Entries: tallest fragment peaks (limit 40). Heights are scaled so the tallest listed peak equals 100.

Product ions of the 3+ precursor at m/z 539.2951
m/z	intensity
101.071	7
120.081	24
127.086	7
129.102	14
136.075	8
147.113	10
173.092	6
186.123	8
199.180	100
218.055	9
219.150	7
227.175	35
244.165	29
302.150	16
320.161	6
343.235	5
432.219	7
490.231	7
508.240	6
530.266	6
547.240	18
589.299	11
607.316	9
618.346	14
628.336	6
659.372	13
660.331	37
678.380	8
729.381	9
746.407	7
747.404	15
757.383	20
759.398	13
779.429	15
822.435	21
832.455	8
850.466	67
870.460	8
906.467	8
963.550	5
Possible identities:
1. TQRIEELQAELASK - 0.90
Molecular formula: C68H118N20O25; Error: +3.6 ppm; Bonds covered: 5 of 13; Residues the ladder does not order: T1-E5, A9-S13
Matched peaks: 757.383 is b6; 618.346 is y6; 129.102 is y1-18; 147.113 is y1; 607.316 is y11-17(2+); 729.381 is y7-17; 870.460 is b7; 746.407 is y7; 101.071 is Imm-Q; 628.336 is b5
Likely co-fragmented peptide: LIATATYVPK [z=2] - 227.175 is b2; 244.165 is y2; 343.235 is y3; 678.380 is y6; 779.429 is y7; 850.466 is y8; 963.550 is y9

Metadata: Protease for the digest: trypsin. Mass spectrometer Orbitrap Exploris 480, fragmentation HCD.